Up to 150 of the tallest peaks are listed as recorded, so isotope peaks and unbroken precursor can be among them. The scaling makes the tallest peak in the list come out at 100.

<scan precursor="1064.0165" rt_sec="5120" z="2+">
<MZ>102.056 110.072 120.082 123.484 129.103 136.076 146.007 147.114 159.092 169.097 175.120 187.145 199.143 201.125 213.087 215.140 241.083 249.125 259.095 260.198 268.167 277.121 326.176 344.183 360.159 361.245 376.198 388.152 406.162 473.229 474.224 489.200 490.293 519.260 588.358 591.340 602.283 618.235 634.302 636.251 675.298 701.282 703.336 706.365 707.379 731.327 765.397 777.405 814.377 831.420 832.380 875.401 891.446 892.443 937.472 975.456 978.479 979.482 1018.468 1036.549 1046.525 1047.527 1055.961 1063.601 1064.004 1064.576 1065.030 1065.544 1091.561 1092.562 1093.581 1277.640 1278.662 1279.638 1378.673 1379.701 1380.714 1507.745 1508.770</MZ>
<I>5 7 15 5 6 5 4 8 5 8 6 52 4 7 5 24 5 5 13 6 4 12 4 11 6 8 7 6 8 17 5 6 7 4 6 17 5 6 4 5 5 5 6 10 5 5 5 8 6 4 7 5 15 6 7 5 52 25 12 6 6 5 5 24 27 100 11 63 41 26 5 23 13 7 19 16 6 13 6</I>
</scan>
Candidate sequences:
1. TIEEFETWLSNADTETLK (0.99)
Chemical formula: C94H143N21O35; Bonds covered: 16 of 17
Fragment matches: [(147.114, "y1"), (260.198, "y2"), (361.245, "y3"), (490.293, "y4"), (591.340, "y5"), (706.365, "y6"), (777.405, "y7"), (891.446, "y8"), (978.479, "y9"), (1091.561, "y10"), (1277.640, "y11"), (1378.673, "y12"), (1507.745, "y13"), (215.140, "b2"), (344.183, "b3"), (473.229, "b4"), (129.103, "y1-H2O"), (326.176, "b3-H2O"), (602.283, "b5-H2O"), (731.327, "b6-H2O"), (832.380, "b7-H2O"), (1018.468, "b8-H2O"), (187.145, "a2"), (201.125, "internal-LS"), (241.083, "internal-EE-H2O"), (249.125, "internal-EF-CO"), (259.095, "internal-EE"), (277.121, "internal-EF"), (388.152, "internal-SNAD"), (406.162, "internal-EEF"), (102.056, "Imm-E"), (120.082, "Imm-F"), (159.092, "Imm-W"), (892.443, "y8 13C"), (979.482, "y9 13C"), (1092.562, "y10 13C")]

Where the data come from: The biological material was derived from Saccharomyces cerevisiae. Sample conditions: material: mitochondria; genotype: fmp40 deletion; method: Orbitrap Exploris 480, DDA positive mode. The proteins were cleaved with trypsin. Which fragmentation method? HCD.